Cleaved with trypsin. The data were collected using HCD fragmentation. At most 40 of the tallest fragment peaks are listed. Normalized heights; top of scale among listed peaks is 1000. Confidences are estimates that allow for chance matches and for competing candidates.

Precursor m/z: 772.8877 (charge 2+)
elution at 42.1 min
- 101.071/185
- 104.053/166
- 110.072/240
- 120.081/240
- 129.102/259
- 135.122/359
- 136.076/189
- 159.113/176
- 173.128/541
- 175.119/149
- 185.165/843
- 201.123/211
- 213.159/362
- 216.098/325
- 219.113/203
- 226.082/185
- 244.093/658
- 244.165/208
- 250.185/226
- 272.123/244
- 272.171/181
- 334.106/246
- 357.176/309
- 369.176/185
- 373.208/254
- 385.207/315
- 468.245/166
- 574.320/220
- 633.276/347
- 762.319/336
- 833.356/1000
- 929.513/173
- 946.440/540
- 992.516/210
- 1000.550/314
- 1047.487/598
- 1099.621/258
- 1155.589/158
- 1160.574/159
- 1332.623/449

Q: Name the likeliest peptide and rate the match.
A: IVGDLTIAESNC[Carbamidomethyl]PR, probability 99%

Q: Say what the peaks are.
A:
* 175.12 = y1
* 272.17 = y2
* 633.28 = y5
* 762.32 = y6
* 833.36 = y7
* 946.44 = y8
* 1047.49 = y9
* 1160.57 = y10
* 1332.62 = y12
* 213.16 = b2
* 385.21 = b4
* 185.17 = a2
* 272.12 = internal VGD

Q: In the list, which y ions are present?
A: y1, y2, y5, y6, y7, y8, y9, y10 and y12.